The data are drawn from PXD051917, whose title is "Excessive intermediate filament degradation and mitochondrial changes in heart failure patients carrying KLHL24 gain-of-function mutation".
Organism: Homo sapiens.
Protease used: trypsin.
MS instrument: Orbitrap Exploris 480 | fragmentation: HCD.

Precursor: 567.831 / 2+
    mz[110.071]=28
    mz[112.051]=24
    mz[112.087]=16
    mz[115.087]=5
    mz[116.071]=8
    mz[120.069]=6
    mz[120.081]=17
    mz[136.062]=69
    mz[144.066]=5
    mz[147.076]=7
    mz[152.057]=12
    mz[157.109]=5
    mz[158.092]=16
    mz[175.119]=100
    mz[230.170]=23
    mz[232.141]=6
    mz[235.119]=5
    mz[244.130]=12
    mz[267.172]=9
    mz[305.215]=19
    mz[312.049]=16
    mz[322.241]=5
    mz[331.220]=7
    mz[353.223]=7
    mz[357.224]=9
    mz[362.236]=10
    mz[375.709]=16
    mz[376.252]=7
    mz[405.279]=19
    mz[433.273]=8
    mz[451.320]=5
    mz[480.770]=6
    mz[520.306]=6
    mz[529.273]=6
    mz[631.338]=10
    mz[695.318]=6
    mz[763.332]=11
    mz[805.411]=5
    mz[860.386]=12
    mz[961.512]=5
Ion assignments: 175.119 = y1 +R | 331.220 = y2 +R | 376.252 = b1 +(tmtpro)-A | 480.770 = b6 2+ | 157.109 = y1-H2O | 158.092 = y1-NH3 | 112.087 = immonium R-NH3 | 305.215 = whole tag
Sequences that fit:
  (tmtpro)-AAELDRR (strong, 85%)
  something else (very weak, 15%)
Modified residues: a TMTpro tag on the N-terminus
Formula: C41[13C]7H84N14[15N]2O15
Cleavages seen: 3 of 6
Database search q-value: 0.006
Protein match: Secretory carrier-associated membrane protein 1 (SCAMP1, O15126)
Position in protein: 98-104
Species: Homo sapiens
Neutral mass: 1133.647 Da
Residues whose order the peaks leave open: A2-D5